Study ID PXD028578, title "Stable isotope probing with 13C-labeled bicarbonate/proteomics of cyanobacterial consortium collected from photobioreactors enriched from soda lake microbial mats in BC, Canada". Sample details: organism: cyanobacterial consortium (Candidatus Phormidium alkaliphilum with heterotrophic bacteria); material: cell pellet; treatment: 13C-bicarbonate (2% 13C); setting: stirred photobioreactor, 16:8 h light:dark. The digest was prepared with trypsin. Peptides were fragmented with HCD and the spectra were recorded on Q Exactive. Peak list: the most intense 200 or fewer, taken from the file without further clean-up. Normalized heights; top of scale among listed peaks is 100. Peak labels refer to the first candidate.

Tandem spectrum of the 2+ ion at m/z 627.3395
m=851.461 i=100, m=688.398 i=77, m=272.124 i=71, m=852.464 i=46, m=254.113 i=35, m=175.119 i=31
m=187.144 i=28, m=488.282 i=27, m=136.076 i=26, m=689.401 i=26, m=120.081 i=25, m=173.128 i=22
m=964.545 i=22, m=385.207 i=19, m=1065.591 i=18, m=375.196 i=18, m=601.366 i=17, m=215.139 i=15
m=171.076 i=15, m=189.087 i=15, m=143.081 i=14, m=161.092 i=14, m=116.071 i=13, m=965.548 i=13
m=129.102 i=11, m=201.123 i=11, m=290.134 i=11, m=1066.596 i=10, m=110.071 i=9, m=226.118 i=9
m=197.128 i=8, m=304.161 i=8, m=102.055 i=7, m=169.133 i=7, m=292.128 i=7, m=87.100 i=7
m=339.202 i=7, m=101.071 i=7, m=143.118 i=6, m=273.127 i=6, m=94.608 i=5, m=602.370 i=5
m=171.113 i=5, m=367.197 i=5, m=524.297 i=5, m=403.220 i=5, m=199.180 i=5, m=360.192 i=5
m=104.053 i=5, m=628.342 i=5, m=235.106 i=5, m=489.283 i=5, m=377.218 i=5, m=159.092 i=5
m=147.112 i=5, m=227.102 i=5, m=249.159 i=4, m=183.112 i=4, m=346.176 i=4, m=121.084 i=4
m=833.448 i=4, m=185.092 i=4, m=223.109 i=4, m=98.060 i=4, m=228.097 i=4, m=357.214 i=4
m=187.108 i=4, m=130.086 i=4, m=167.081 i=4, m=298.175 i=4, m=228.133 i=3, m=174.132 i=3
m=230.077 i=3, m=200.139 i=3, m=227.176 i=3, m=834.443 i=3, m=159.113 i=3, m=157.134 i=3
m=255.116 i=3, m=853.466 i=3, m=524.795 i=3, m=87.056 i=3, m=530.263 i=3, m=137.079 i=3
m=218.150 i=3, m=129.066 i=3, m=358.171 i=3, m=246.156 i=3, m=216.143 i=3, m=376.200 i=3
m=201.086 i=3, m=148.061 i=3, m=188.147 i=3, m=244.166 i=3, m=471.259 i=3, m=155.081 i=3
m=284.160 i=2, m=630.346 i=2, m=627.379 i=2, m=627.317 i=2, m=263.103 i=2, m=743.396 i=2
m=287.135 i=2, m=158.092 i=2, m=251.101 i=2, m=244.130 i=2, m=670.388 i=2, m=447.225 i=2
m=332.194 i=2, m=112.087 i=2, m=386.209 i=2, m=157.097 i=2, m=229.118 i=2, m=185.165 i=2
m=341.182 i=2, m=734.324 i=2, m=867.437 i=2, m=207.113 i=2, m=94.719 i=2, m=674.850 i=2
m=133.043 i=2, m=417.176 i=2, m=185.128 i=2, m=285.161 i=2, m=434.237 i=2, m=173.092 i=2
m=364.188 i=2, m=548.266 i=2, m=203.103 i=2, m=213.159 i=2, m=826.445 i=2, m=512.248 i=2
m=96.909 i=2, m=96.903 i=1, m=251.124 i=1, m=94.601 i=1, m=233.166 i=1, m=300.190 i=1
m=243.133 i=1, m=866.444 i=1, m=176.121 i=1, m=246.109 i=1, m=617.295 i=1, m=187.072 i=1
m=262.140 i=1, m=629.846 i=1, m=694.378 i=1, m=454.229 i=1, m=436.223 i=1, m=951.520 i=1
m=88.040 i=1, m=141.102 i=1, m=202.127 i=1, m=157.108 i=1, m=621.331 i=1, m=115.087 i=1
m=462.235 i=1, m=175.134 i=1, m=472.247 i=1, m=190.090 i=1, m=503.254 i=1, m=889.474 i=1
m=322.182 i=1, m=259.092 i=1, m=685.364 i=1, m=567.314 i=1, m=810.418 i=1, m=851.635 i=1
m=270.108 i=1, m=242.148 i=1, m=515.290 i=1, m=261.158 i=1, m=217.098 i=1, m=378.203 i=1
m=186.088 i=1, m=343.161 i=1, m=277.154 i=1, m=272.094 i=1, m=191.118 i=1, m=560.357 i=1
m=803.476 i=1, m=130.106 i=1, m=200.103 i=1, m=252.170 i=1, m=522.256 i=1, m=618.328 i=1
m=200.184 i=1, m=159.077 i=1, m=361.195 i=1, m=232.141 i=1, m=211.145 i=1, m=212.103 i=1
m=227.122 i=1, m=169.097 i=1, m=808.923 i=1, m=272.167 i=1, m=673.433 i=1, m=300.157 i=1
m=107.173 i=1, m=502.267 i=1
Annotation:
| m/z | ion |
|---|---|
| 175.119 | y1 |
| 304.161 | y2 |
| 375.196 | y3 |
| 488.282 | y4 |
| 601.366 | y5 |
| 688.398 | y6 |
| 851.461 | y7 |
| 964.545 | y8 |
| 1065.591 | y9 |
| 189.087 | b2 |
| 290.134 | b3 |
| 403.220 | b4 |
| 157.108 | y1-H2O |
| 158.092 | y1-NH3 |
| 287.135 | y2-NH3 |
| 358.171 | y3-NH3 |
| 471.259 | y4-NH3 |
| 670.388 | y6-H2O |
| 833.448 | y7-H2O |
| 524.297 | y9-H2O²⁺ |
| 171.076 | b2-H2O |
| 272.124 | b3-H2O |
| 385.207 | b4-H2O |
| 548.266 | b5-H2O |
| 161.092 | a2 |
| 262.140 | a3 |
| 618.328 | prec-H2O²⁺ |
| 157.134 | internal-LA-CO |
| 173.092 | internal-AE-CO |
| 173.128 | internal-SI-CO |
| 183.112 | internal-SI-H2O |
| 185.092 | internal-TT-H2O |
| 185.128 | internal-LA |
| 187.144 | internal-TL-CO |
| 197.128 | internal-TL-H2O |
| 199.180 | internal-IL-CO |
| 201.086 | internal-AE |
| 201.123 | internal-SI |
| 203.103 | internal-TT |
| 215.139 | internal-TL |
| 223.109 | internal-YS-CO |
| 227.176 | internal-IL |
| 249.159 | internal-LY-CO |
| 251.101 | internal-YS |
| 277.154 | internal-LY |
| 346.176 | internal-LYS-H2O |
| 360.192 | internal-TLY-H2O |
| 364.188 | internal-LYS |
| 378.203 | internal-TLY |
| 102.055 | imm E |
| 112.087 | imm R-NH3 |
| 136.076 | imm Y |
| 137.079 | imm Y M+1 |
| 174.132 | internal-SI-CO M+1 |
| 175.134 | internal-SI-CO M+2 |
| 176.121 | y1 M+1 |
| 188.147 | internal-TL-CO M+1 |
| 190.090 | b2 M+1 |
| 200.184 | internal-IL-CO M+1 |
| 202.127 | internal-SI M+1 |
| 216.143 | internal-TL M+1 |
| 273.127 | b3-H2O M+1 |
| 361.195 | internal-TLY-H2O M+1 |
| 376.200 | y3 M+1 |
| 386.209 | b4-H2O M+1 |
| 489.283 | y4 M+1 |
| 524.795 | y9-H2O²⁺ M+1 |
| 602.370 | y5 M+1 |
| 689.401 | y6 M+1 |
| 852.464 | y7 M+1 |
| 853.466 | y7 M+2 |
| 965.548 | y8 M+1 |
| 1066.596 | y9 M+1 |
Putative peptide: STTLYSILAER
Conf.: very strong
Formula: C55H92N14O19 | Theoretical neutral mass: 1252.6663 Da | Precursor mass error: -1.5 ppm | Matched intensity: 67% | Backbone bonds with an ion: 9 of 10 | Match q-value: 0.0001 | Observed mass: 1252.664 Da | Order taken from the database: S1-T2